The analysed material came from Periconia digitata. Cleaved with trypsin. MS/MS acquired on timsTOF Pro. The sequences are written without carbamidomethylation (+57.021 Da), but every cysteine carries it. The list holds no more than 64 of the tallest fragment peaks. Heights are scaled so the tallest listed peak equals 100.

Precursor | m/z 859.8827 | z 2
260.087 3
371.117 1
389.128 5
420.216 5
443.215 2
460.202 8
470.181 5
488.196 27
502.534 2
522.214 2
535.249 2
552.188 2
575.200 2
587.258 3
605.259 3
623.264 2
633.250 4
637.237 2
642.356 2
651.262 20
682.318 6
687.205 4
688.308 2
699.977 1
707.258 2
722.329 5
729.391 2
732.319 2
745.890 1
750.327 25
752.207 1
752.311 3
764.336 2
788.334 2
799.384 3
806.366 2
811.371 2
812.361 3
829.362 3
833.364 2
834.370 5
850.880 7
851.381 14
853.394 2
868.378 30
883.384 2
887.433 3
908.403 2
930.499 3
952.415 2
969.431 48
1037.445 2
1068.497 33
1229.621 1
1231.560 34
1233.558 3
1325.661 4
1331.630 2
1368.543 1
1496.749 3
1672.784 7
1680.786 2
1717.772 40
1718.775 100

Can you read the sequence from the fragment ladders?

The precursor is at m/z 859.8827, its charge is 2+, and its neutral mass is 1717.751 Da.

y series, C-terminal end first, starting from the mass of water plus a proton (19.018):
y(n) 420.216: +401.198 = an open gap
y(n) 535.249: +115.033 = D
y(n) 682.318: +147.069 = F
y(n) 811.371: +129.053 = E
y(n) 868.378: +57.007 = G
y(n) 969.431: +101.053 = T
y(n) 1068.497: +99.066 = V
y(n) 1231.560: +163.063 = Y
How far from the last y ion to MH+? 487.20 = an open gap

b series, N-terminal residue first, counted from a proton (1.007):
b(n) 260.087: +259.080 = perhaps C(+57.02) + V, or M + Q (order unknown)
b(n) 389.128: +129.041 = E
b(n) 488.196: +99.068 = V
b(n) 651.262: +163.066 = Y
b(n) 750.327: +99.065 = V
b(n) 851.381: +101.054 = T
b(n) 908.403: +57.022 = G
b(n) 1037.445: +129.042 = E

These steps get as far as (259.080 Da)EVYVTGEFD(401.198 Da), leaving the gaps open.

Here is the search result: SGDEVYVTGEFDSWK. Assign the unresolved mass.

SGD accounts for the 259.080 gap (calc. 259.080).
SWK accounts for the 401.198 gap (calc. 401.206).
Whole peptide: calculated 1717.747 Da, measured 1717.751.

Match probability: 99%
Peaks accounted for: 260.09 b_3 | 371.12 b_4-H2O | 389.13 b_4 | 420.22 y_3 | 460.20 a_5 | 470.18 b_5-H2O | 488.20 b_5 | 535.25 y_4 | 623.26 a_6 | 633.25 b_6-H2O | 651.26 b_6 | 682.32 y_5 | 722.33 a_7 | 732.32 b_7-H2O | 750.33 b_7 | 811.37 y_6 | 833.36 b_8-H2O | 850.88 precursor-H2O²⁺ | 851.38 b_8 | 868.38 y_7 | 908.40 b_9 | 952.42 y_8-NH3 | 969.43 y_8 | 1037.45 b_10 | 1068.50 y_9 | 1231.56 y_10 | 1368.54 b_13-H2O